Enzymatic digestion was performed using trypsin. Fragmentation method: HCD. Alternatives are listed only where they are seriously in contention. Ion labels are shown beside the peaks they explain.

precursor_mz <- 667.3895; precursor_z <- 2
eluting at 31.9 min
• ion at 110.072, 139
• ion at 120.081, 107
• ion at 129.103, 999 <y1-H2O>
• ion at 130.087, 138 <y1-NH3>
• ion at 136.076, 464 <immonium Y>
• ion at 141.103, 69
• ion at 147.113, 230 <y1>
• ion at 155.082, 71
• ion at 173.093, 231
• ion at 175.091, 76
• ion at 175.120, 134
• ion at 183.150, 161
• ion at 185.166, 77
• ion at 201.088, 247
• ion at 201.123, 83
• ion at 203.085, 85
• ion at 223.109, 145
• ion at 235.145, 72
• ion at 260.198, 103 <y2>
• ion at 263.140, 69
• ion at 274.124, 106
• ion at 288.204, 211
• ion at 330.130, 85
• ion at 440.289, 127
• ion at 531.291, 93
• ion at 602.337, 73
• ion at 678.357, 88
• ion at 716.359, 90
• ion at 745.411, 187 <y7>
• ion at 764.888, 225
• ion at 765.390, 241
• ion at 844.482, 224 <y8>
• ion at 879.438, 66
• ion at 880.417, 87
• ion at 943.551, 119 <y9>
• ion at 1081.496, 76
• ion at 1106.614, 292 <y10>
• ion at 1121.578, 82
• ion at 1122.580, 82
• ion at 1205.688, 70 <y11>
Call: KVYVVGEEGILK (0.99)
PTMs: none; Formula: C62H104N14O18; Cleavages seen: 7 of 11; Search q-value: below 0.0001; Measured neutral mass: 1332.764 Da; Order not shown by the fragments: G6-I10